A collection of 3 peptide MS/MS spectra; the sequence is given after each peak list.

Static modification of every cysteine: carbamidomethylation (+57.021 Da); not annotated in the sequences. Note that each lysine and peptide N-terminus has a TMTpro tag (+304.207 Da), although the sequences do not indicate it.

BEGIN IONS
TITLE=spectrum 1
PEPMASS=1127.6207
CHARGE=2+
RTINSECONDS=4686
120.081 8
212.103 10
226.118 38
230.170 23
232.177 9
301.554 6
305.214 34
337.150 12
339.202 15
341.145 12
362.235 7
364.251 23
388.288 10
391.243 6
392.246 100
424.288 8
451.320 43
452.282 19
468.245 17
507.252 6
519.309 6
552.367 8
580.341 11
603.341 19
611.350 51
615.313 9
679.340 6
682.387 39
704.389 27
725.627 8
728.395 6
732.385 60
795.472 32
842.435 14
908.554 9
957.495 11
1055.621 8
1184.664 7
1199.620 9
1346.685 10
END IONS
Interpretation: SPNEPQLEFILACK
ID confidence: confident
Other contenders: -
Intensity explained: 80%
Cleavages seen: 11 of 13
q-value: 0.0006
Taxon: Rattus norvegicus
Order not fixed by the main ion series: P2-N3, P5-Q6
Peak annotations:
imm(F) 120.081
int. PN 212.103
int. PQ 226.118
intact tag 305.214
int. PQL 339.202
int. PNE 341.145
a1+ 364.251
b1+ 392.246
y1+ 451.320
int. EPQL 468.245
b3+ 603.341
y2+ 611.350
int. PQLEF 615.313
int. PNEPQL 679.340
y3+ 682.387
a4+ 704.389
int. PQLEFI 728.395
b4+ 732.385
y4+ 795.472
y5+ 908.554
b6+ 957.495
y6+ 1055.621
y7+ 1184.664
b8+ 1199.620
b9+ 1346.685

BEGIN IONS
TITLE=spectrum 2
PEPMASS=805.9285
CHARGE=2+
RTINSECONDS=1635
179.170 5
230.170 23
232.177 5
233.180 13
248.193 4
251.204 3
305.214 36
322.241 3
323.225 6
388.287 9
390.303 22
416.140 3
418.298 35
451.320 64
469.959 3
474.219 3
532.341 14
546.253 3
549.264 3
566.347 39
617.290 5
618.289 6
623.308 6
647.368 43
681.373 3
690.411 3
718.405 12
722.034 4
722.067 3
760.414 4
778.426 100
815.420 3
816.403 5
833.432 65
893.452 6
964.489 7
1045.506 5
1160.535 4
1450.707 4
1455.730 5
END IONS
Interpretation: LNDADPDDK
ID confidence: confident
Other contenders: -
Intensity explained: 80%
Cleavages seen: 8 of 8
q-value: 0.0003
Order not fixed by the main ion series: none
Peak annotations:
intact tag 305.214
a1+ 390.303
int. NDAD 416.140
b1+ 418.298
y1+ 451.320
b2+ 532.341
y2+ 566.347
b3+ 647.368
y3+ 681.373
a4+ 690.411
b4+ 718.405
y4-H2O+ 760.414
y4+ 778.426
b5-H2O+ 815.420
b5-NH3+ 816.403
b5+ 833.432
y5+ 893.452
y6+ 964.489
b7+ 1045.506
b8+ 1160.535

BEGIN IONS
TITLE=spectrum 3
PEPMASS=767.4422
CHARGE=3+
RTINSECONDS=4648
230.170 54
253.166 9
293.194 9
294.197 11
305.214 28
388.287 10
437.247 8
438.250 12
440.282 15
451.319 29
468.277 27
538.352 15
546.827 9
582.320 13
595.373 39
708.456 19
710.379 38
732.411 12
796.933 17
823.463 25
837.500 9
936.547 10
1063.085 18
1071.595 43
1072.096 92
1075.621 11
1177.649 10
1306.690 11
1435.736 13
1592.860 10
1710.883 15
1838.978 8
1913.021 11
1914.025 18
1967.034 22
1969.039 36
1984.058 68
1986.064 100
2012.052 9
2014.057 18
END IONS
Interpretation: YNQILRIEEELGSK
ID confidence: confident
Other contenders: -
Intensity explained: 35%
Cleavages seen: 11 of 13
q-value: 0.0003
Order not fixed by the main ion series: I7-E9
Peak annotations:
intact tag 305.214
a1+ 440.282
y1+ 451.319
b1+ 468.277
y2+ 538.352
b6++ 546.827
b2+ 582.320
y3+ 595.373
y4+ 708.456
b3+ 710.379
b9++ 732.411
b10++ 796.933
b4+ 823.463
y5+ 837.500
b5+ 936.547
b6-NH3+ 1075.621
b10+ 1592.860

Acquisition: The biological material was derived from Rattus norvegicus. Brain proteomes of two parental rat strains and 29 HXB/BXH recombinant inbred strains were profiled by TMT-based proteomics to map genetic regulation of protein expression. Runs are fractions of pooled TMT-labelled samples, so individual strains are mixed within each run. Sample conditions: material: whole brain. Proteins were subjected to digestion with trypsin. Setup: Orbitrap Fusion, HCD.